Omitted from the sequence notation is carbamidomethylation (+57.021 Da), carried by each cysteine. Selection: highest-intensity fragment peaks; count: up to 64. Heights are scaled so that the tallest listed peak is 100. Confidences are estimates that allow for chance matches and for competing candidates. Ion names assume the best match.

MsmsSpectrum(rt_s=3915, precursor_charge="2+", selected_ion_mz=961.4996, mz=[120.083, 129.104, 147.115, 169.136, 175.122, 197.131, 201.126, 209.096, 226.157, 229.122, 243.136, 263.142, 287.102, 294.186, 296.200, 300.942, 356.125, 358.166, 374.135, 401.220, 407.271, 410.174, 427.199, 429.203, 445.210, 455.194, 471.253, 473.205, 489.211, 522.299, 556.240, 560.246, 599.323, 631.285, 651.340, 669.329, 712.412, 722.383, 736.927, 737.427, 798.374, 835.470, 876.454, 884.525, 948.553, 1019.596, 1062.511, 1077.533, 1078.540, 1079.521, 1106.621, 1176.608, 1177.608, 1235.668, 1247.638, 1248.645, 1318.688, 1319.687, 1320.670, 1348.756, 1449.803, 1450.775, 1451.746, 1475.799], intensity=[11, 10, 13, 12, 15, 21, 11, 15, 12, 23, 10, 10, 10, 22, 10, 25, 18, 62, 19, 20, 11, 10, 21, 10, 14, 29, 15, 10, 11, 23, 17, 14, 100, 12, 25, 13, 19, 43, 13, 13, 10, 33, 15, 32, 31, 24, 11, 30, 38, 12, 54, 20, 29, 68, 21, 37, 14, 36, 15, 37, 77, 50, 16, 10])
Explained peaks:
  147.115 y1 +K
  294.186 y2 +F
  407.271 y3 +I
  522.299 y4 +D
  651.340 y5 +E
  722.383 y6 +A
  835.470 y7 +L
  948.553 y8 +L
  1019.596 y9 +A
  1106.621 y10 +S
  1235.668 y11 +E
  1348.756 y12 +L
  1449.803 y13 +T
  287.102 b4
  374.135 b5 +S
  473.205 b6 +V
  129.104 y1-H2O
  356.125 b5-H2O
  455.194 b6-H2O
  556.240 b7-H2O
  669.329 b8-H2O
  798.374 b9-H2O
  445.210 a6
  201.126 internal VT
  243.136 internal LE
  429.203 internal LAED
  120.083 Imm-F
Candidate: GGDGSVTLESALLAEDIFK
P(correct): 0.90
Modified residues: none | Molecular formula: C84H136N20O31 | Theoretical neutral mass: 1920.9680 Da | Precursor error: +8.6 ppm | Matched intensity: 44% | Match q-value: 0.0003 | Source protein: Alpha/beta hydrolase (BTBSAS_10159, A0A1D2K056) | Observed mass: 1920.985 Da | Order not fixed by the main ion series: G1-G4
Further peaks fit a co-eluting peptide: IDELMAAVDSYIPTPER, 2+, precursor 960.49. Ions: y1 175.122, b2 229.122, b3 358.166, y3 401.220, b4 471.253, y5 599.323, y6 712.412, y9 1077.533, y10 1176.608, y11 1247.638, y12 1318.688

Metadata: Sample details: material: bacterial cells; medium: meat simulation medium; time: exponential growth phase. Protease used: trypsin. MS2 spectra: HCD, acquired on Q Exactive HF-X.